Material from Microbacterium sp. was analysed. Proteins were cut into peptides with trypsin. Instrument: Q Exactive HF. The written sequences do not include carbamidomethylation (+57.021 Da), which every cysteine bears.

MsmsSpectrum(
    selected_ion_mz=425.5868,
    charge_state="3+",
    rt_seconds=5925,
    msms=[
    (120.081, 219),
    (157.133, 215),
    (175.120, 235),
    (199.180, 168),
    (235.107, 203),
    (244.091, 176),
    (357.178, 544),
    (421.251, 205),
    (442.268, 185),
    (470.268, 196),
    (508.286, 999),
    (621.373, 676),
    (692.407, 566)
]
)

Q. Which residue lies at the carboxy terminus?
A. Arginine, written R.

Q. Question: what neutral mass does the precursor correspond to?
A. 1273.739 Da, calculated as (m/z − 1.00728) × 3.

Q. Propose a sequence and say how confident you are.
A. IGADLIALSFVR (very high, 99%)

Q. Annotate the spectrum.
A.
- y1, 175.120
- y3, 421.251
- y4, 508.286
- y5, 621.373
- y6, 692.407
- b4, 357.178
- b5, 470.268
- a5, 442.268
- internal SF, 235.107
- internal GAD, 244.091
- imm. F, 120.081

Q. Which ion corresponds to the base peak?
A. The ion observed at m/z 508.286 is y4. It represents the last 4 residues (SFVR), charge 1+.

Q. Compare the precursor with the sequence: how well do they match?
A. Calculated m/z 425.5871 implies an error of -0.7 ppm.